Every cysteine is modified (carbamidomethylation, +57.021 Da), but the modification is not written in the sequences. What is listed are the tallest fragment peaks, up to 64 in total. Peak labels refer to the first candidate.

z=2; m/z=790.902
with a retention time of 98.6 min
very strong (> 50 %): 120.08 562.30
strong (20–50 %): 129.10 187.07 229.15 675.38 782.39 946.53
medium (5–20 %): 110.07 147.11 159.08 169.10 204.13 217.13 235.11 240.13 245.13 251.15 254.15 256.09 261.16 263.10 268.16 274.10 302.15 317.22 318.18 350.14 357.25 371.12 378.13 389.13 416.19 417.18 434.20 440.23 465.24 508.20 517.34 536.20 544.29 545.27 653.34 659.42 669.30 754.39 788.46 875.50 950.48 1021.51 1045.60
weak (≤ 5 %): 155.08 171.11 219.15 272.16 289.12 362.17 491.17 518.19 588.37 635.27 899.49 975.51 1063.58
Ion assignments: 147.11 = y(1), 261.16 = y(2), 318.18 = y(3), 465.24 = y(4), 562.30 = y(5), 675.38 = y(6), 788.46 = y(7), 875.50 = y(8), 946.53 = y(9), 1045.60 = y(10), 187.07 = b(2), 274.10 = b(3), 389.13 = b(4), 536.20 = b(5), 635.27 = b(6), 129.10 = y(1)-H2O, 545.27 = y(5)-NH3, 256.09 = b(3)-H2O, 371.12 = b(4)-H2O, 518.19 = b(5)-H2O, 159.08 = a(2), 508.20 = a(5), 782.39 = p-NH3++, 171.11 = int VA, 217.13 = int PF-CO, 235.11 = int DF-CO, 245.13 = int PF, 254.15 = int ASL-H2O, 263.10 = int DF, 272.16 = int ASL, 302.15 = int PFG, 350.14 = int SDF, 362.17 = int DFV, 416.19 = int PFGN, 120.08 = imm. F
Putative peptide: DASDFVASLLPFGNK
Certainty: 0.99
Alternative assignments: nothing close
Modified residues: none; Calculated monoisotopic mass: 1579.7882 Da; Intensity explained: 72%; Backbone bonds with an ion: 13 of 14; Taxon: Homo sapiens; Order taken from the database: D1-A2

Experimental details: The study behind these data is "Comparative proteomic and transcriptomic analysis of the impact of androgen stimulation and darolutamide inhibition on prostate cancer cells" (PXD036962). The biological material was derived from Homo sapiens. Recorded for this sample: strain: VCaP; material: prostate cancer cell line. Proteolysis: trypsin. Run on Q Exactive Plus, fragmented with HCD.